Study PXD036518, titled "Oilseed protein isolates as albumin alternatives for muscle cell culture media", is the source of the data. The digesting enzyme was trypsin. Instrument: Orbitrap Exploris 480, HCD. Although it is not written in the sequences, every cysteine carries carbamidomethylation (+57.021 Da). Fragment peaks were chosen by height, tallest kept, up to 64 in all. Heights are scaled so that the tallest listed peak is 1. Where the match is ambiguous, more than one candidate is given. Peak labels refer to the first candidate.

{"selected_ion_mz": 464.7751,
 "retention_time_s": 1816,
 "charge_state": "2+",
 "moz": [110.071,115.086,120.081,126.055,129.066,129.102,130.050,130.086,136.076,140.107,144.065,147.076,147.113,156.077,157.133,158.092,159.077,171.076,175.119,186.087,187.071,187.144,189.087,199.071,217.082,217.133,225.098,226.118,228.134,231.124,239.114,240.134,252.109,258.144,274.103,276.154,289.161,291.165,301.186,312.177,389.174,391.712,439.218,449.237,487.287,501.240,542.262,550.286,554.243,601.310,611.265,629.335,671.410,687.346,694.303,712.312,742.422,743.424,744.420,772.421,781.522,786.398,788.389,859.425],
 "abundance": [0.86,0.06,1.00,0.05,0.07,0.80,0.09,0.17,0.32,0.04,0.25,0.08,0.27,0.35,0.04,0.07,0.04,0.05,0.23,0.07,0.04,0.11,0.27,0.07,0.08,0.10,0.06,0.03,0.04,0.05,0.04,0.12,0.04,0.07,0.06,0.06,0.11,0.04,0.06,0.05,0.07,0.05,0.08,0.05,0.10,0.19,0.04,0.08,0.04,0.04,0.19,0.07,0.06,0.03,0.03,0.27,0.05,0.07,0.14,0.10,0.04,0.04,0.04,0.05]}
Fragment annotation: 129.102 = y1-H2O, 130.086 = y1-NH3, 147.113 = y1, 240.134 = b2-H2O, 258.144 = b2, 291.165 = y3, 487.287 = y5, 671.410 = y7
Best match: EKLAPVSGK
Assignment confidence: 55%